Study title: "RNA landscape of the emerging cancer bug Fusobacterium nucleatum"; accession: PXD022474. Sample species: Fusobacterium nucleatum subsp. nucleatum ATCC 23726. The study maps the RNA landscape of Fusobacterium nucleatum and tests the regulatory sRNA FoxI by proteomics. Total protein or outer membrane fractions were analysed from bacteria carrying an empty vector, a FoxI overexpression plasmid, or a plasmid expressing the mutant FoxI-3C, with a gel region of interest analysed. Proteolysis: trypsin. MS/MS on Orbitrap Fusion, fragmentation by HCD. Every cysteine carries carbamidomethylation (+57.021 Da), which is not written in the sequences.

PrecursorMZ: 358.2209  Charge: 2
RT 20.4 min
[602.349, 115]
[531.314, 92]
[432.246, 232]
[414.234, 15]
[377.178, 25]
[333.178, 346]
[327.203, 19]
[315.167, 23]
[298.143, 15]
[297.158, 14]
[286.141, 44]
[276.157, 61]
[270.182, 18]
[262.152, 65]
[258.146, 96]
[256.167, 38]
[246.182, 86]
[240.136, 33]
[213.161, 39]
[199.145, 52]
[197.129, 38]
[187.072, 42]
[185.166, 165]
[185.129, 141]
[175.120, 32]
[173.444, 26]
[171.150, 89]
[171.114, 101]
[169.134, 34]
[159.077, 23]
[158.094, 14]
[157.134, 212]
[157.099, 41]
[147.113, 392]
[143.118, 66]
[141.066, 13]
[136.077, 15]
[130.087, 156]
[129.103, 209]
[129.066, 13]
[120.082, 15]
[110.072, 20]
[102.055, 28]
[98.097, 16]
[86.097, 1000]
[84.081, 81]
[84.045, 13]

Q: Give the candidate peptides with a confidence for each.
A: IAVVGEK
Confidence: 99%
Also possible: nothing close

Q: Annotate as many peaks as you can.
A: 84.045 = immonium E-H2O, 84.081 = immonium K-NH3, 86.097 = immonium L/I, 102.055 = immonium E, 129.103 = y1-H2O, 130.087 = y1-NH3, 143.118 = internal AV-CO, 147.113 = y1, 157.099 = internal VG, 157.134 = a2, 159.077 = internal GE-CO, 171.114 = internal AV, 171.150 = internal VV-CO, 185.129 = b2, 187.072 = internal GE, 199.145 = internal VV, 256.167 = internal VVG, 258.146 = y2-H2O, 270.182 = internal AVV, 276.157 = y2, 286.141 = internal VGE, 315.167 = y3-H2O, 327.203 = internal AVVG, 333.178 = y3, 414.234 = y4-H2O, 432.246 = y4, 531.314 = y5, 602.349 = y6